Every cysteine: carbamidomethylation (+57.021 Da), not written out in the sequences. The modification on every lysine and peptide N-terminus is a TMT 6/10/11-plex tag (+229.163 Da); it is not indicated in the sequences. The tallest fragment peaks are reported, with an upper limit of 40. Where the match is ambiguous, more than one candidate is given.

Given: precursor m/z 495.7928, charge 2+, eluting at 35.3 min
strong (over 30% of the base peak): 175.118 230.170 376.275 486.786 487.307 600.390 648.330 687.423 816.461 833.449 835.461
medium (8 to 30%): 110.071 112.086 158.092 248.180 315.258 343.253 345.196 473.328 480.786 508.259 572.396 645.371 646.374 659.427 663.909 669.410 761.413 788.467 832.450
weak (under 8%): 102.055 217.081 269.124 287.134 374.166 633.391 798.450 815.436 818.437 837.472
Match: LGSLSER (prob. 0.95)
Modified residues: only the fixed ones
Formula: C39[13C]4H76N11[15N]O14
Backbone bonds with an ion: 5 of 6
Protein's organism: Felis catus
Observed mass: 989.571 Da
Fragment annotation: [(102.055, "immonium E"), (112.086, "immonium R-NH3"), (158.092, "y(1)-NH3"), (175.118, "y(1)"), (217.081, "int. SE"), (230.170, "cleaved tag"), (287.134, "y(2)-NH3"), (315.258, "a(1)"), (343.253, "b(1)"), (374.166, "y(3)-NH3"), (486.786, "precursor-H2O(2+)"), (487.307, "b(3)"), (572.396, "a(4)"), (600.390, "b(4)"), (648.330, "y(6)"), (659.427, "a(5)"), (669.410, "b(5)-H2O"), (687.423, "b(5)"), (788.467, "a(6)"), (798.450, "b(6)-H2O"), (816.461, "b(6)")]

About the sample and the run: Sampled organism(s): Felis catus. Experimental condition: material: kidney cortex. Proteolysis: trypsin. Acquisition instrument: Orbitrap Fusion Lumos.